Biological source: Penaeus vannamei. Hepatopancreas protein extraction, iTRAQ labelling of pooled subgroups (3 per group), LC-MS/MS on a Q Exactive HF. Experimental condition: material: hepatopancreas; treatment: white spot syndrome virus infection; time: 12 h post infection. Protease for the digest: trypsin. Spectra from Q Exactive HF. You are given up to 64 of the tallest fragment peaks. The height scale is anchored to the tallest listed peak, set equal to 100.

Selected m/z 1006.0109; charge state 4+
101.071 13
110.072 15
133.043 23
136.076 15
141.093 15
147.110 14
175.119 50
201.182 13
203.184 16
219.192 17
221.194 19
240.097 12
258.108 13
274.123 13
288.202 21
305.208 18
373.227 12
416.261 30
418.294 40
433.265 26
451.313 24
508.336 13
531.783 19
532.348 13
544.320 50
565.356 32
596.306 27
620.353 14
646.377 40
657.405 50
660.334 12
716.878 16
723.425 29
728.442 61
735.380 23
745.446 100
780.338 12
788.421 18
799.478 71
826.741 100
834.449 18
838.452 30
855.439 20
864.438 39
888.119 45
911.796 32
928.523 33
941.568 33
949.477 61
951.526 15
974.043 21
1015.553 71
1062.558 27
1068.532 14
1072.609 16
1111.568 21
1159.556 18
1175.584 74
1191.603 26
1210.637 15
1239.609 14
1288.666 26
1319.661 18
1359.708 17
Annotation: b21^3+ 826.74, y10 1175.58, y7 799.48, y9 1015.55, b6 949.48, y6 728.44, y4 544.32, y5 657.41, y1 175.12, b23^3+ 888.12, b1 418.29, b22^3+ 864.44, y8 928.52, b24^3+ 911.80, y3 416.26, b7 1062.56, y11 1288.67, b8 1191.60, b4 735.38, imm C(cam) 133.04, y2 288.20, b5 834.45, b9 1319.66, y12 1359.71, imm H 110.07, b3 620.35, b21^2+ 1239.61, b17^2+ 1068.53, int EQ 258.11, imm Q 101.07, int LC[Carbamidomethyl] 274.12, int EQ-H2O 240.10
Best hit: [iTRAQ8plex]-LSDDVDLEQIAAETHGHVGADLAALC[Carbamidomethyl]SEAALQQIR (0.99)
Intensity explained: 61%
Bond coverage: 23 of 34
Species: Penaeus vannamei
Order not shown by the fragments: S2-D3, I10-H17, V18-D21